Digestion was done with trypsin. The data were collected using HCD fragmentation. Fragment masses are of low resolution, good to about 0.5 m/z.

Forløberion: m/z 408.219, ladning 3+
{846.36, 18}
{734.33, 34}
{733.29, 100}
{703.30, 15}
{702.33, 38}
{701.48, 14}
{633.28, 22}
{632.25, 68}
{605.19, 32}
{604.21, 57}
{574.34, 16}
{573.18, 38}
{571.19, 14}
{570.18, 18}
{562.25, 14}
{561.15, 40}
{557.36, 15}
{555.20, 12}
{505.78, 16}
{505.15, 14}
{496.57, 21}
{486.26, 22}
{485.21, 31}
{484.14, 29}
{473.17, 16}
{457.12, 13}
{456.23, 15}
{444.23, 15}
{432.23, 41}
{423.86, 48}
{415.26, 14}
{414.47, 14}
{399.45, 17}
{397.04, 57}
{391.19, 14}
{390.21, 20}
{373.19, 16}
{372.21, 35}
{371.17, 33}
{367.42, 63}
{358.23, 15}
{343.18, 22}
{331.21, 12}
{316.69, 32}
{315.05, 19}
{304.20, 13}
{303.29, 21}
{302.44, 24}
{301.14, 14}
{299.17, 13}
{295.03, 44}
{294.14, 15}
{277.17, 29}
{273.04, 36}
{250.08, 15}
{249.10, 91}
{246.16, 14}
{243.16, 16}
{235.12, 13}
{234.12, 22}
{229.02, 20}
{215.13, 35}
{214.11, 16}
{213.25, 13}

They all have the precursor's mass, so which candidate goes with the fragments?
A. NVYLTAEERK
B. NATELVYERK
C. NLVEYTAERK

A - NVYLTAEERK. The matched b and y ions number 12 for A, 3 for B and 6 for C.

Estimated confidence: 0.99
Explained peaks: 733.29 y6, 632.25 y5, 367.42 y6++, 423.86 y7++, 432.23 y3, 561.15 y4, 734.33 y6 13C, 316.69 y5++, 633.28 y5 13C, 846.36 y7, 214.11 b2, 473.17 b4-NH3, 562.25 y4 13C, 505.15 y8++